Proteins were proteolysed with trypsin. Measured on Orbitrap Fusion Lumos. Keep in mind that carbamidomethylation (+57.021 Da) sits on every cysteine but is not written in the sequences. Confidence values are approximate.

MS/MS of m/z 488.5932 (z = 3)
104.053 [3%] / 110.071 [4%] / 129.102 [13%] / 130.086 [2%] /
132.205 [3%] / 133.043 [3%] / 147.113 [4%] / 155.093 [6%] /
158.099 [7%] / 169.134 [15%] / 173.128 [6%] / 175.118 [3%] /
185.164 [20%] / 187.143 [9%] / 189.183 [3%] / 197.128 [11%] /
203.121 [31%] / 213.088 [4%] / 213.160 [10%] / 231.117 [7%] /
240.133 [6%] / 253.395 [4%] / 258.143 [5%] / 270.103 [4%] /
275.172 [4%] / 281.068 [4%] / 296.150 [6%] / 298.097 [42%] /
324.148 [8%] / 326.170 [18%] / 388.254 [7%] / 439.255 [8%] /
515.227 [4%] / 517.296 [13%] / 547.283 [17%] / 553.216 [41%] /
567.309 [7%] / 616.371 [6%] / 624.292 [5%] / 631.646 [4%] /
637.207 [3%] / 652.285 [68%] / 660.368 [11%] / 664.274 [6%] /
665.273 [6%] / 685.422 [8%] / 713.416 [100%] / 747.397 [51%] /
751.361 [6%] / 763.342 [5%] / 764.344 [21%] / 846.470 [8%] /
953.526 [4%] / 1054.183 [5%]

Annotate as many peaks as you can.
147.113 = y1, 275.172 = y2, 388.254 = y3, 517.296 = y4, 616.371 = y5, 713.416 = y6, 298.097 = b2, 553.216 = b5, 652.285 = b6, 751.361 = b7, 129.102 = y1-H2O, 130.086 = y1-NH3, 258.143 = y2-NH3, 270.103 = a2, 624.292 = a6, 169.134 = internal VP-CO, 197.128 = internal VP, 326.170 = internal PVE, 439.255 = internal PVEL, 567.309 = internal PVELQ, 110.071 = imm(H), 133.043 = imm(C(cam))

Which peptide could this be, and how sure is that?
HCPSAVVPVELQK
Confidence: 99%
Alternative assignments: n/a

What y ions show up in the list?
y1, y2, y3, y4, y5 and y6.